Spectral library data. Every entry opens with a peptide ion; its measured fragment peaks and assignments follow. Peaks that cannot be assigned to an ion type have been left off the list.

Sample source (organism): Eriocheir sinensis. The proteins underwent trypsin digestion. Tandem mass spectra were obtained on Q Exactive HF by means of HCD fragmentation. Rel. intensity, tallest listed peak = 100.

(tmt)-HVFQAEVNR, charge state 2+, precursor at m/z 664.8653
110.071; 8 <imm H>
112.087; 9 <imm R-NH3>
158.092; 9 <y1-NH3>
175.119; 47 <y1>
230.170; 100 <whole tag>
272.135; 13 <y2-NH3>
289.162; 6 <y2>
339.234; 23 <a1>
367.229; 69 <b1>
371.218; 18 <b4 2+>
388.230; 25 <y3>
406.734; 13 <b5 2+>
438.303; 6 <a2>
466.297; 35 <b2>
471.255; 15 <b6 2+>
588.311; 10 <y5>
613.366; 18 <b3>
656.357; 16 <precursor-NH3 2+>
716.367; 10 <y6>
741.423; 15 <b4>
812.462; 12 <b5>
863.436; 44 <y7>
941.504; 28 <b6>
962.505; 48 <y8>
1040.573; 7 <b7>
Conf.: very high

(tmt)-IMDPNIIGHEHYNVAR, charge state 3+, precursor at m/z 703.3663
110.072; 55 <imm H>
167.093; 9 <int. GH-CO>
175.119; 29 <y1>
195.087; 9 <int. GH>
212.103; 28 <int. PN>
230.170; 44 <whole tag>
267.108; 7 <int. HE>
315.259; 9 <a1>
325.187; 9 <int. PNI>
343.254; 18 <b1>
459.267; 9 <y4>
474.294; 12 <b2>
513.249; 11 <y8 2+>
541.760; 11 <y9 2+>
589.321; 100 <b3>
598.302; 9 <y10 2+>
622.330; 20 <y5>
686.372; 9 <b4>
759.388; 44 <y6>
800.417; 69 <b5>
885.509; 11 <a6>
888.431; 28 <y7>
913.500; 22 <b6>
1025.488; 14 <y8>
1082.512; 49 <y9>
1083.601; 8 <b8>
1195.595; 19 <y10>
Conf.: very high

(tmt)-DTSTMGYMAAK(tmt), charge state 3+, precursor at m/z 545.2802
104.053; 29 <imm M>
136.076; 100 <imm Y>
230.170; 32 <whole tag>
376.275; 62 <y1>
447.312; 46 <y2>
518.349; 47 <y3>
533.276; 5 <b3>
616.316; 6 <b4-H2O>
634.324; 16 <b4>
649.390; 15 <y4>
765.365; 7 <b5>
822.384; 48 <b6>
957.452; 9 <a7>
985.449; 18 <b7>
Conf.: very high

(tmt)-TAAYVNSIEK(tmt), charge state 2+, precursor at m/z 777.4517
230.170; 100 <whole tag>
303.223; 13 <a1>
331.218; 36 <b1>
374.260; 12 <a2>
376.275; 60 <y1>
402.255; 46 <b2>
445.297; 9 <a3>
455.279; 15 <b3-H2O>
473.292; 67 <b3>
505.320; 35 <y2>
608.361; 11 <a4>
618.403; 12 <y3>
636.354; 52 <b4>
705.434; 21 <y4>
735.423; 32 <b5>
768.441; 30 <precursor-H2O 2+>
768.936; 34 <precursor-NH3 2+>
819.477; 38 <y5>
849.467; 19 <b6>
918.548; 26 <y6>
936.500; 19 <b7>
1049.584; 10 <b8>
1081.608; 21 <y7>
1152.639; 17 <y8>
1178.623; 21 <b9>
1223.687; 14 <y9>
Conf.: very high